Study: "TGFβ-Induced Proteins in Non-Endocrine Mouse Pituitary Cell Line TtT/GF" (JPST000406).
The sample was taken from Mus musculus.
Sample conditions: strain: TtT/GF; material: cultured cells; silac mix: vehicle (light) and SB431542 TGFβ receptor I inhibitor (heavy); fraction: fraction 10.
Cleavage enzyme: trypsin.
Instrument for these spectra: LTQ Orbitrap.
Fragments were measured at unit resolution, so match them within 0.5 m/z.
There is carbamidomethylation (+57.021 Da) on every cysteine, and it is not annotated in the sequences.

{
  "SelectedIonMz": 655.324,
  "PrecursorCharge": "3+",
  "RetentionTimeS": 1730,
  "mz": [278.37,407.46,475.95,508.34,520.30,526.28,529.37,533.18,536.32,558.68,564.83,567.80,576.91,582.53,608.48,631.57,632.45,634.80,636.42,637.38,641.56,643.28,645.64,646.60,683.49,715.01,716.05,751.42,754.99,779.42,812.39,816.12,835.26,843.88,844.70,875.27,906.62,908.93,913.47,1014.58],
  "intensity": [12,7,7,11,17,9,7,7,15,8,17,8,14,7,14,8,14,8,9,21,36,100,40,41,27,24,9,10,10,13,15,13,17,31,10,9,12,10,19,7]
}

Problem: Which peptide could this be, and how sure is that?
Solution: K[+6.0201]VSHQGYGSTTEFEEPR[+6.0201] 99%

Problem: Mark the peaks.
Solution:
* 278.37 = y2
* 407.46 = y3
* 475.95 = b9^2
* 520.30 = b14^3
* 526.28 = b10^2
* 536.32 = y4
* 567.80 = b11-H2O^2
* 576.91 = b11^2
* 632.45 = b12-H2O^2
* 641.56 = b12^2
* 643.28 = b6
* 683.49 = y5
* 715.01 = b13^2
* 779.42 = b14^2
* 812.39 = y6
* 843.88 = b15^2
* 906.62 = y16-H2O^2
* 913.47 = y7
* 1014.58 = y8

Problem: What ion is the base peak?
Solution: The peak at m/z 643.28 is assigned to b6, which represents the first 6 residues (KVSHQG), charge 1+.

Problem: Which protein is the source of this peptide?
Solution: Alpha-2-macroglobulin receptor-associated protein (Lrpap1, P55302), residues 243 to 259.

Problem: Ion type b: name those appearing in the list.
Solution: b6, b9, b10, b11, b12, b13, b14 and b15.